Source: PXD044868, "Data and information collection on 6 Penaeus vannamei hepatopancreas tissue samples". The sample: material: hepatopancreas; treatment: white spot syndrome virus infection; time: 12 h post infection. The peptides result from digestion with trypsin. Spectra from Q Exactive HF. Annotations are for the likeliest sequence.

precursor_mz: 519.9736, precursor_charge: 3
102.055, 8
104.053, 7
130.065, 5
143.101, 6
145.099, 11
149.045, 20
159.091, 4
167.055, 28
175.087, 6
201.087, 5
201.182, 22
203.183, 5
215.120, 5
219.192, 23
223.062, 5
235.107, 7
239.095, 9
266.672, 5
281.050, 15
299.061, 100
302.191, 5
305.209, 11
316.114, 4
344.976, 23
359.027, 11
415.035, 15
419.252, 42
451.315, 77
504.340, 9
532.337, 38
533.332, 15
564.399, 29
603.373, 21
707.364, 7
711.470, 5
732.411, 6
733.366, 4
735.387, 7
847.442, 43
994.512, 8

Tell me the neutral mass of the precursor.
1556.899 Da, i.e. (m/z − 1.00728) × 3.

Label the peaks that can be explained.
451.32 is y1 +K(+304.21) | 564.40 is y2 +L | 711.47 is y3 +F | 419.25 is b1 +(+304.21)-N | 532.34 is b2 +L | 603.37 is b3 +A | 732.41 is b4 +E | 847.44 is b5 +D | 994.51 is b6 +F | 504.34 is a2 | 201.09 is int. AE | 316.11 is int. AED | 102.06 is immonium E | 305.21 is tag ion

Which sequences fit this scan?
(+304.21)-NLAEDFLK(+304.21)
Match confidence: 0.99

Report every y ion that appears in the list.
y1, y2 and y3.

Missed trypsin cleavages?
None present.

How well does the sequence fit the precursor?
By calculation the m/z is 519.9747, which means an error of -2.2 ppm.